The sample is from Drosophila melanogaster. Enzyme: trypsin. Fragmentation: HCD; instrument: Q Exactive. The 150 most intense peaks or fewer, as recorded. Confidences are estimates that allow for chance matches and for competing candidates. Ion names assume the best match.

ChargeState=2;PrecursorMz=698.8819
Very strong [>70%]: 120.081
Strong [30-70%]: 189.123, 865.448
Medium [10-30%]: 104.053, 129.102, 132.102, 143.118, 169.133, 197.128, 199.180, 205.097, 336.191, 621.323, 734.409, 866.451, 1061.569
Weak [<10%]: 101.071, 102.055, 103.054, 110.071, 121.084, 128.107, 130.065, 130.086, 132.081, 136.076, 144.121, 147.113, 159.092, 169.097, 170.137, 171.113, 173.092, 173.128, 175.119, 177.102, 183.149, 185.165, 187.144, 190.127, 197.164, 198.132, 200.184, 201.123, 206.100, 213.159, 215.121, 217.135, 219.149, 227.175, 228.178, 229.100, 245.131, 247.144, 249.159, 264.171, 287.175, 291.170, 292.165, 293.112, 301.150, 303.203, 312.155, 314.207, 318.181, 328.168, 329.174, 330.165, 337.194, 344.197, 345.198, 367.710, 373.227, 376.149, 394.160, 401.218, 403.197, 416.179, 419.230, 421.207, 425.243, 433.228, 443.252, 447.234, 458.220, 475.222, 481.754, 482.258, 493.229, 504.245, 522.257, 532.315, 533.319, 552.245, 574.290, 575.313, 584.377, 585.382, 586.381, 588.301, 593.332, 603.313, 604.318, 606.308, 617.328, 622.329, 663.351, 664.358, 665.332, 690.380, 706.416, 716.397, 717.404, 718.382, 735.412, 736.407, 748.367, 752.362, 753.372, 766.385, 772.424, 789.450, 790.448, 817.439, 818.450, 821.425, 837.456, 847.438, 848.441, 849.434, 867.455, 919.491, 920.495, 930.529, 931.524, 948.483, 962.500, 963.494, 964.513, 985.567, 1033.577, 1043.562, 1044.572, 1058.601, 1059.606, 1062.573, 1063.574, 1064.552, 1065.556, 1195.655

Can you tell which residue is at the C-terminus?
That is leucine or isoleucine (L/I).

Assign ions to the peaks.
* 102.055 = Imm-E
* 104.053 = Imm-M
* 120.081 = Imm-F
* 121.084 = Imm-F isotope
* 132.102 = y1
* 136.076 = Imm-Y
* 169.133 = PV-CO internal
* 170.137 = PV-CO internal isotope
* 171.113 = y2-H2O
* 173.128 = TV-CO internal
* 177.102 = FG-CO internal
* 185.165 = VI-CO internal
* 189.123 = y2
* 190.127 = y2 isotope
* 197.128 = PV internal
* 198.132 = PV internal isotope
* 201.123 = TV internal
* 205.097 = FG internal
* 206.100 = FG internal isotope
* 213.159 = VI internal
* 217.135 = IM-CO internal
* 219.149 = VF-CO internal
* 229.100 = MP internal
* 245.131 = IM internal
* 247.144 = VF internal
* 264.171 = a2
* 292.165 = b2
* 293.112 = YE internal
* 312.155 = ETV-H2O internal
* 314.207 = TVI internal
* 318.181 = y3-H2O
* 328.168 = MPV internal
* 329.174 = MPV internal isotope
* 330.165 = ETV internal
* 336.191 = y3
* 337.194 = y3 isotope
* 344.197 = PVF internal
* 345.198 = PVF internal isotope
* 367.710 = b6++
* 376.149 = YET-H2O internal
* 394.160 = YET internal
* 401.218 = PVFG internal
* 403.197 = b3-H2O
* 421.207 = b3
* 433.228 = b7++
* 443.252 = ETVI internal
* 481.754 = b8++
* 482.258 = b8++ isotope
* 493.229 = YETV internal
* 504.245 = b4-H2O
* 522.257 = b4
* 532.315 = y5
* 533.319 = y5 isotope
* 593.332 = a5
* 603.313 = b5-H2O
* 604.318 = b5-H2O isotope
* 621.323 = b5
* 622.329 = b5 isotope
* 663.351 = y6
* 664.358 = y6 isotope
* 706.416 = a6
* 716.397 = b6-H2O
* 717.404 = b6-H2O isotope
* 734.409 = b6
* 735.412 = b6 isotope
* 837.456 = a7
* 847.438 = b7-H2O
* 848.441 = b7-H2O isotope
* 865.448 = b7
* 866.451 = b7 isotope
* 867.455 = b7 2nd isotope
* 962.500 = b8
* 963.494 = b8 isotope
* 1033.577 = a9
* 1043.562 = b9-H2O
* 1044.572 = b9-H2O isotope
* 1061.569 = b9
* 1062.573 = b9 isotope
* 1063.574 = b9 2nd isotope

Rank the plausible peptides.
  KYETVIMPVFGI | very high